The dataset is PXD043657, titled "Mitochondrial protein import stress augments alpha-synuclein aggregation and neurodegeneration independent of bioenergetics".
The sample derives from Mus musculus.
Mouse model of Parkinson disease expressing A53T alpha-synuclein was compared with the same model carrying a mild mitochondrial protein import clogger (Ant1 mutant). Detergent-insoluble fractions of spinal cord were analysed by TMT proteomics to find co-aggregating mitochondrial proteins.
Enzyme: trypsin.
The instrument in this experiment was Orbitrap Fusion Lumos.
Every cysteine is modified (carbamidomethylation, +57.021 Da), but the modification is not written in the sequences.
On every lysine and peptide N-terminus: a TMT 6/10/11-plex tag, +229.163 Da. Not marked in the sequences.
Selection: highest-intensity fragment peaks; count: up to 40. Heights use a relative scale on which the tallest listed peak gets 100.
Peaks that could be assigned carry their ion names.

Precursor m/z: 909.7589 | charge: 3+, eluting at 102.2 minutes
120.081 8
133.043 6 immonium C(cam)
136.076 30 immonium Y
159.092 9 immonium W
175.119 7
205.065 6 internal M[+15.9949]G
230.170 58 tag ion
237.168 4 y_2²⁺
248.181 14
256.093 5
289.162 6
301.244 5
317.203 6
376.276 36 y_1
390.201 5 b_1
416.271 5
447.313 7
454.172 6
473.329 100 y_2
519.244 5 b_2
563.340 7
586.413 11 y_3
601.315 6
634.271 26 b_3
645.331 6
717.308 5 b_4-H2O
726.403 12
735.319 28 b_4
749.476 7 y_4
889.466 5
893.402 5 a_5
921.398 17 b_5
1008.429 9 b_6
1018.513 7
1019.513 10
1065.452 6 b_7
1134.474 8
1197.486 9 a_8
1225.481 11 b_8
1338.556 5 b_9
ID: CEDTWSGCIM[+15.9949]GDTGYYLPK, almost certain, 99%
Modified residues: oxidation on M10; Formula: C113[13C]8H181N25[15N]2O38S3; Monoisotopic mass: 2726.2432 Da; Precursor error: +4.3 ppm; Bonds covered: 13 of 18; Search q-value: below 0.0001; Protein: Disintegrin and metalloproteinase domain-containing protein 22 (Adam22, Q9R1V6); Organism: Mus musculus; Observed mass: 2726.255 Da; Order taken from the database: M10-Y15